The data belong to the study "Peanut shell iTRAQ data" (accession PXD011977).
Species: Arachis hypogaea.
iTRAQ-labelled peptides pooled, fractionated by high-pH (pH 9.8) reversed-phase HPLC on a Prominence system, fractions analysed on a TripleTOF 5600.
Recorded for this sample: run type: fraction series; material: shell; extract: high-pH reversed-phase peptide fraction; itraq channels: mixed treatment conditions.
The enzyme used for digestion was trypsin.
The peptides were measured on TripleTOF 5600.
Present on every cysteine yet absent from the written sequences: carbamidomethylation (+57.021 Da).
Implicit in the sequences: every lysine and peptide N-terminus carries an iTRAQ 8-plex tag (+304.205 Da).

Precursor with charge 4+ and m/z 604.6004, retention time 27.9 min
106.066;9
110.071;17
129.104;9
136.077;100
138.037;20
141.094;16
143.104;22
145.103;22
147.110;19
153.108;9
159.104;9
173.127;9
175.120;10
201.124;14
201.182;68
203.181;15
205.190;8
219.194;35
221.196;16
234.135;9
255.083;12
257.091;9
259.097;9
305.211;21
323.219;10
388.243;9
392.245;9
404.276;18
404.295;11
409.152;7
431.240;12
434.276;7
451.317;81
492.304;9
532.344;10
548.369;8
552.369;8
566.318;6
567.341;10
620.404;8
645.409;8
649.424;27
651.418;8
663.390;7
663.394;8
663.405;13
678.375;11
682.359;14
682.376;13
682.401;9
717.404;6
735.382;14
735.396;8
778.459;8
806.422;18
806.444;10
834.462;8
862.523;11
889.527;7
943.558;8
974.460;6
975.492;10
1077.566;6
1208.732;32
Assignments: {"y1": 451.317, "y2": 552.369, "y3": 649.424, "b1": 392.245, "b4": 678.375, "b5": 735.396, "b6": 806.422, "b9": 1077.566, "immonium Y": 136.077, "cleaved tag": 305.211}
Putative peptide: SGTQGALTGVGISIGYPTK
Certainty: 0.90
Modifications: only the fixed ones
Matched intensity: 30%
Backbone bonds with an ion: 8 of 18
Precursor neutral mass: 2414.372 Da
Stretches of unproven order: G2-Q4, L7-G9, V10-Y16